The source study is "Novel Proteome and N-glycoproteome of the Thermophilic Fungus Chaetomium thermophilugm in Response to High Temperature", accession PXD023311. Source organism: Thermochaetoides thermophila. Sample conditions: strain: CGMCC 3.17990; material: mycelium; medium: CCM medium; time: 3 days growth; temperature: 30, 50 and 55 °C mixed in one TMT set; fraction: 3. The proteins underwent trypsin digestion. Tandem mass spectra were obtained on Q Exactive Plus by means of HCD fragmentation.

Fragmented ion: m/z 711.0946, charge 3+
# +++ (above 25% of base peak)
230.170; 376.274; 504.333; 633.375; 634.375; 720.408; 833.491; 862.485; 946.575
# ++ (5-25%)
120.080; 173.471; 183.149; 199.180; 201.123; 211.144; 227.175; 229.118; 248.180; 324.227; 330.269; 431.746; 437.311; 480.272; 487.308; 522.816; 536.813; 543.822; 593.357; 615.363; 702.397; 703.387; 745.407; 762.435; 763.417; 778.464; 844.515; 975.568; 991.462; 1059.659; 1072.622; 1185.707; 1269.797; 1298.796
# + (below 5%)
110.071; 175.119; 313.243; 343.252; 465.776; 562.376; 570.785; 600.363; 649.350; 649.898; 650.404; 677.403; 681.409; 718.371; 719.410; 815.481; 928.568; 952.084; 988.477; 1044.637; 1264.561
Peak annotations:
y1 +K(tmt): 376.274
y2 +Q: 504.333
y3 +E: 633.375
y4 +S: 720.408
y5 +L: 833.491
y6 +L: 946.575
y7 +I: 1059.659
y9 +PL: 1269.797
y12^2 +FEK(tmt): 952.084
b2 +VE: 229.118
b5 +FEK(tmt): 862.485
b5^2: 431.746
b6^2 +P: 480.272
b7 +L: 1072.622
b7^2: 536.813
b8 +I: 1185.707
b8^2: 593.357
b9 +L: 1298.796
b9^2: 649.898
y2-NH3: 487.308
y3-H2O: 615.363
y4-H2O: 702.397
y4-NH3: 703.387
y5-H2O: 815.481
y6-H2O: 928.568
a2: 201.123
int(PL-CO): 183.149
int(LI-CO): 199.180
int(PL): 211.144
int(LI): 227.175
int(PLI): 324.227
int(PLIL): 437.311
int(FEK(tmt)): 634.375
int(EFEK(tmt)): 763.417
imm. F: 120.080
cleaved tag: 230.170
b9^2 13C: 650.404
Candidate sequences:
#1 VEFEK(tmt)PLILLSEQK(tmt) - very strong, 99%
Modified residues: a TMT 6/10/11-plex tag on K5 and a TMT 6/10/11-plex tag on K14
Backbone bonds with an ion: 10 of 13
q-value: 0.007
From protein: Mitochondrial heat shock protein 60-like protein (CTHT_0006080, G0RYB3)
Species: Chaetomium thermophilum
Neutral mass: 2130.262 Da
Residues whose order the peaks leave open: V1-E2, F3-K5